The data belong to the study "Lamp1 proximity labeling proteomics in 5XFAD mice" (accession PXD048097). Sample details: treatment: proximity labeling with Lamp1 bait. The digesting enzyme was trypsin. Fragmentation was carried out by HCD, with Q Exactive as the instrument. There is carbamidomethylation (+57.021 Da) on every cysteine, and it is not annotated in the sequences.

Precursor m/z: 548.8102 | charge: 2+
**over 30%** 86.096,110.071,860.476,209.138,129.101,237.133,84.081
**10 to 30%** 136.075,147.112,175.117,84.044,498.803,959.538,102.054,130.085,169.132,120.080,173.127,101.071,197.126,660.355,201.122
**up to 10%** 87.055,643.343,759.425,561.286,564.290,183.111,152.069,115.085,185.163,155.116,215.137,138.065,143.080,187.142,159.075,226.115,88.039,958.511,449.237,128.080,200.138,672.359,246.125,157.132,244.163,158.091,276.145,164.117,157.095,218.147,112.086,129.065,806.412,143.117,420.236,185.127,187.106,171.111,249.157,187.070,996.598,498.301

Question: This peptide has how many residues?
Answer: Number of residues: 10.

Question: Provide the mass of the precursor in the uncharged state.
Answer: With 1.00728 as the proton mass, (m/z − 1.00728) × 2 = 1095.606 Da.

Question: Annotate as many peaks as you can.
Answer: 84.044: imm E-H2O, 86.096: imm L/I, 102.054: imm E, 110.071: imm H, 112.086: imm R-NH3, 129.101: int(VG-CO), 157.095: int(VG), 158.091: y1-NH3, 159.075: int(GE-CO), 173.127: int(VT-CO), 175.117: y1, 183.111: int(VT-H2O), 187.070: int(GE), 201.122: int(VT), 209.138: a2, 237.133: b2, 561.286: y5, 643.343: y6-NH3, 660.355: y6, 759.425: y7, 860.476: y8, 959.538: y9

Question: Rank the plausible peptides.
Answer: HVTVVGELSR (firm, 99%)

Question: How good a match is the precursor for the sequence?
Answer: Theoretical m/z 548.8091; mass error +2.0 ppm.

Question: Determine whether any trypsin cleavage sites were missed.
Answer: No missed cleavages.

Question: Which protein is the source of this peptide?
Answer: Vacuolar protein sorting-associated protein 45 (Vps45, P97390), residues 331 to 340.

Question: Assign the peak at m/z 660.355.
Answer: The peak at m/z 660.355 belongs to y6, i.e. the last 6 residues (VGELSR), charge 1+.